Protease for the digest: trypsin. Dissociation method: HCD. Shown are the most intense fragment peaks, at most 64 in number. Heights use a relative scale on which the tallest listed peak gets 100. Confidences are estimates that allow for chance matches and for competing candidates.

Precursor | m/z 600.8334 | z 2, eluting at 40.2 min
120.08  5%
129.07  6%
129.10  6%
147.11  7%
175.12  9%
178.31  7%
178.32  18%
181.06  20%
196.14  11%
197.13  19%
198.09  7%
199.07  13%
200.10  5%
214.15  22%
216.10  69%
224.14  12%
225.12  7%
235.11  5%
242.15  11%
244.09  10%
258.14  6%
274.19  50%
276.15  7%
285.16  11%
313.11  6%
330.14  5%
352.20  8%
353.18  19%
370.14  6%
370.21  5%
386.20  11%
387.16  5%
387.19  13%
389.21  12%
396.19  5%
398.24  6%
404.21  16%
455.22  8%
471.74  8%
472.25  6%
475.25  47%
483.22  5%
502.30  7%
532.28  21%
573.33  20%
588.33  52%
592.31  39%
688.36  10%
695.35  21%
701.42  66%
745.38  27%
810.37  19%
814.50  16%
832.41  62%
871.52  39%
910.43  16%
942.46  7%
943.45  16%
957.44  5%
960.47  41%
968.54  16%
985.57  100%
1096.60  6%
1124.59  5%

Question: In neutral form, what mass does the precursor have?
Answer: 1199.652 Da, the result of (m/z minus 1.00728) times 2.

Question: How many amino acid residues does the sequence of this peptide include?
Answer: Length: 11 residues.

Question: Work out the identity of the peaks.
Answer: y1 +K 147.11; y2 +E 276.15; y3 +Q 404.21; y4 +A 475.25; y5 +L 588.33; y6 +L 701.42; y7 +L 814.50; y8 +G 871.52; y9 +N 985.57; b2 +SQ 216.10; b3 +N 330.14; b4 +G 387.16; y1-H2O 129.10; y2-H2O 258.14; y3-H2O 386.20; y3-NH3 387.19; y9-NH3 968.54; y10-NH3 1096.60; b2-H2O 198.09; b2-NH3 199.07; b3-NH3 313.11; b4-NH3 370.14; b5-NH3 483.22; internal AQ 200.10; internal NGL 285.16; internal NGLL 398.24

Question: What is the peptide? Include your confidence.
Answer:
* SQNGLLLAQEK, 0.99
Looks chimeric with: QLQSGDALDVR, charge 2, m/z 601.31; its peaks: y1 175.12; b2 242.15; y2 274.19; b3 370.21; y3 389.21; y4 502.30; y5 573.33; y6 688.36; y7 745.38; y8 832.41; y9 960.47